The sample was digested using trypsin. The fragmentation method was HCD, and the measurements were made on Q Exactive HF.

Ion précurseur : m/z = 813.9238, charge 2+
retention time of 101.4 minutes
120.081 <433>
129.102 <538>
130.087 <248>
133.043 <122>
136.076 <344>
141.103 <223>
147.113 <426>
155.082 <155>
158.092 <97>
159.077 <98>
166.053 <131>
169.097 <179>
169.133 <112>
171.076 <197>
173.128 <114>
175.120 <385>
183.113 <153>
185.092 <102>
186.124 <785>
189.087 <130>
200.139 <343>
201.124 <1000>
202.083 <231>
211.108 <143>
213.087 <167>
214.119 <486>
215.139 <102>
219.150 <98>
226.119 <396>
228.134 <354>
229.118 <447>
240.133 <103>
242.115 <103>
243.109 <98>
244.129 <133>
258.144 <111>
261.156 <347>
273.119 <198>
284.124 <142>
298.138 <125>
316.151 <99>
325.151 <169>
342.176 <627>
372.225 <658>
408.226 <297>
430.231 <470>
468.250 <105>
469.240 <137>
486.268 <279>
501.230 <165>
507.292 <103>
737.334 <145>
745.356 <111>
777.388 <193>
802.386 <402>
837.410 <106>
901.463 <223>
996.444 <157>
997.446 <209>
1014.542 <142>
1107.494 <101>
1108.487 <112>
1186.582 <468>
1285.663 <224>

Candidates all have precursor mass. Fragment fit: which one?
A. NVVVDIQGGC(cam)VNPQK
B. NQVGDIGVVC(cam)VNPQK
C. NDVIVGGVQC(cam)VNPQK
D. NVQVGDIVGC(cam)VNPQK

Option D: NVQVGDIVGC(cam)VNPQK. b and y ions with a match: 6 for A, 7 for B, 4 for C and 11 for D.

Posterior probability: 90%
Ions assigned: y1 +K = 147.11; y3 +PQ = 372.23; y4 +N = 486.27; y6 +C(cam)V = 745.36; y7 +G = 802.39; y8 +V = 901.46; y9 +I = 1014.54; y11 +GD = 1186.58; y12 +V = 1285.66; b2 +NV = 214.12; b3 +Q = 342.18; y1-H2O = 129.10; y1-NH3 = 130.09; y2-NH3 = 258.14; y4-NH3 = 469.24; b3-NH3 = 325.15; a2 = 186.12; imm C(cam) = 133.04